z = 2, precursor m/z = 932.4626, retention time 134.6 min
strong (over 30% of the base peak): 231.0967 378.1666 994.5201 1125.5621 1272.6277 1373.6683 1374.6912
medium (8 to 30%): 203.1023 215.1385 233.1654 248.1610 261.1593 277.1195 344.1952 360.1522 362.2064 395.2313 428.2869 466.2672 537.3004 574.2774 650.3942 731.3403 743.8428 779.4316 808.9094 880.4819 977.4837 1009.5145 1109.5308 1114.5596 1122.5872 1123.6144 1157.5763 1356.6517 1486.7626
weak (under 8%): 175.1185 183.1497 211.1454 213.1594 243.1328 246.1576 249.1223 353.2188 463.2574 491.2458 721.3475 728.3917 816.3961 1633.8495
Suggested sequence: TEFLTFMNTELAAFTK
How sure: almost certain, 99%
Modified residues: none; Formula: C86H130N18O26S; Calculated monoisotopic mass: 1862.9124 Da; Intensity explained: 80%; Bond coverage: 13 of 15; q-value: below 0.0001; Order not shown by the fragments: T1-E2, T15-K16
Interpreted peaks: 248.16 (y2); 395.23 (y3); 466.27 (y4); 537.30 (y5); 650.39 (y6); 779.43 (y7); 880.48 (y8); 994.52 (y9); 1125.56 (y10); 1272.63 (y11); 1373.67 (y12); 1486.76 (y13); 1633.85 (y14); 231.10 (b2); 378.17 (b3); 491.25 (b4); 977.48 (y9-NH3); 1356.65 (y12-NH3); 808.91 (y14-NH3^2+); 360.15 (b3-H2O); 574.28 (b5-H2O); 721.35 (b6-H2O); 203.10 (a2); 463.26 (a4); 215.14 (int(LT)); 233.17 (int(FL-CO)); 243.13 (int(EL)); 249.12 (int(TF)); 261.16 (int(FL)); 277.12 (int(EF)); 344.20 (int(FLT-H2O)); 362.21 (int(FLT))

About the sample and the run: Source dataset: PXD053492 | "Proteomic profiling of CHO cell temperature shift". Sampled organism(s): Cricetulus griseus. Experimental condition: strain: CHO-K1 (monoclonal antibody producing); material: cells; medium: SFM-II; treatment: temperature shift to 31 °C. The digest was prepared with trypsin. Fragmentation was carried out by HCD, with Orbitrap Eclipse as the instrument.